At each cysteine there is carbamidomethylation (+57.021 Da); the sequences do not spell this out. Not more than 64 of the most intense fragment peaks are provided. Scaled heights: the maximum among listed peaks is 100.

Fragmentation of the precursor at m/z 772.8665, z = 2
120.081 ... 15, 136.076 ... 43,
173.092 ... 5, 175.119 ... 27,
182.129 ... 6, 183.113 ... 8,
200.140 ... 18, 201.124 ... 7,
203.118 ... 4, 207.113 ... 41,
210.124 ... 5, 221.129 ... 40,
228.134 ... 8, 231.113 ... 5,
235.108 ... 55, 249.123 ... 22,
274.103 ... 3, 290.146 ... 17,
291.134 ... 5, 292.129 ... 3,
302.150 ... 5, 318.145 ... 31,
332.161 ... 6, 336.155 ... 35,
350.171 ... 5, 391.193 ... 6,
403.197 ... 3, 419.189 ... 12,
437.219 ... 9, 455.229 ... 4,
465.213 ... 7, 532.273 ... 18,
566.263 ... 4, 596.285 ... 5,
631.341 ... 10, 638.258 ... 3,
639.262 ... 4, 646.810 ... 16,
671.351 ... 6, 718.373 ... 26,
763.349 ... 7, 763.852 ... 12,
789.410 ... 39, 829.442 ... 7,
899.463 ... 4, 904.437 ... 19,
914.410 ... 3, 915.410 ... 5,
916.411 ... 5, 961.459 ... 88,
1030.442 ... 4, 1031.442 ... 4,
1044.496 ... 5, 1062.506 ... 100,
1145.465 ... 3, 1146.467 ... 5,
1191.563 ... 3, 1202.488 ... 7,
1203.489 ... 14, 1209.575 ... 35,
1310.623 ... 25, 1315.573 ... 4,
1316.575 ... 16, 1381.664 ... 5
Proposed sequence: YATFTGDASVLEDR
Match confidence: secure, 99%
Next best: none
Modified residues: none
Monoisotopic mass: 1543.7155 Da
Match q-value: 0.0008
Taxon: Synechocystis sp.
Cleavage: one end was not made by the enzyme
Ion assignments:
120.081 → imm. F
136.076 → imm. Y
173.092 → int(AT)
175.119 → y1
207.113 → a2
221.129 → int(TF-CO)
231.113 → int(TF-H2O)
235.108 → b2
249.123 → int(TF)
274.103 → int(TGD)
290.146 → y2
318.145 → b3-H2O
332.161 → int(TFT-H2O)
336.155 → b3
350.171 → int(TFT)
419.189 → y3
465.213 → b4-H2O
532.273 → y4
566.263 → b5-H2O
596.285 → y11-H2O 2+
631.341 → y5
646.810 → y12-H2O 2+
718.373 → y6
789.410 → y7
904.437 → y8
961.459 → y9
1044.496 → y10-H2O
1062.506 → y10
1191.563 → y11-H2O
1209.575 → y11
1310.623 → y12
1381.664 → y13

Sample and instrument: Organism: Synechocystis sp. PCC 6803 substr. GT-I. Recorded for this sample: strain: PCC 6803 substrain GT-I; material: cells; medium: BG-11; setting: turbidostat photobioreactor, artificial day-night light regime, 7% CO2. The digestion used trypsin. Spectra were acquired by HCD fragmentation; the instrument was Q Exactive HF.